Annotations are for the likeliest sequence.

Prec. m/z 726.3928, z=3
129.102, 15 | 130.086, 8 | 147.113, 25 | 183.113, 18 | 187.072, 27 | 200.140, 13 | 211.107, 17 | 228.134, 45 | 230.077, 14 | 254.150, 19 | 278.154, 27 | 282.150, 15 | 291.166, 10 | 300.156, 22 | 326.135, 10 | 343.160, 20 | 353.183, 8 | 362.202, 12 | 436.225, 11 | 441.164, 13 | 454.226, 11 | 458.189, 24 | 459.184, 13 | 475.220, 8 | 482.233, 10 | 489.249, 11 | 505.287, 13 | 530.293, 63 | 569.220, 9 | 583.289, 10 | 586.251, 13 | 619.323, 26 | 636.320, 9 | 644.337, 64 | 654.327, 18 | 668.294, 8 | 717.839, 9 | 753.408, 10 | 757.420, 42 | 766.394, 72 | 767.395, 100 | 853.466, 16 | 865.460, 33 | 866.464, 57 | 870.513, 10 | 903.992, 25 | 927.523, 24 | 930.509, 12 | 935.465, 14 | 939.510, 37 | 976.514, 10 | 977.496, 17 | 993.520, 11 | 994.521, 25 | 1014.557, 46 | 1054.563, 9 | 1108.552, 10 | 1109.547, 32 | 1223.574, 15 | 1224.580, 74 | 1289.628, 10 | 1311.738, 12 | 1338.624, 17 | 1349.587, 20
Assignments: 129.102: y1-H2O; 130.086: y1-NH3; 147.113: y1; 187.072: b2; 291.166: y3; 300.156: b3; 353.183: b4-H2O; 362.202: y4; 454.226: b5-H2O; 530.293: y6; 644.337: y7; 654.327: b14++; 753.408: y16++; 757.420: y8; 853.466: y18++; 870.513: y9; 903.992: y19++; 927.523: y10; 930.509: y20-H2O++; 935.465: b10-H2O; 939.510: y20++; 1014.557: y11; 1311.738: y14
Plausible peptides:
* EGIATSIGHSPISGLINPAAGSK	almost certain
Elemental formula: C94H157N27O32
Error: +3.6 ppm
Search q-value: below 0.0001
Taxon: Cellulophaga lytica
Order taken from the database: E1-G2, S6-I7, G8-H9, S10-I12, P18-A19, G21-S22

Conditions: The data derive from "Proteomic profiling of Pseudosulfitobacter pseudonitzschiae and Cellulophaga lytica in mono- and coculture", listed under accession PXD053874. The study's record names Cellulophaga lytica and Pseudosulfitobacter pseudonitzschiae. Proteolysis was carried out with trypsin. Fragmentation: HCD; instrument: Orbitrap Exploris 480.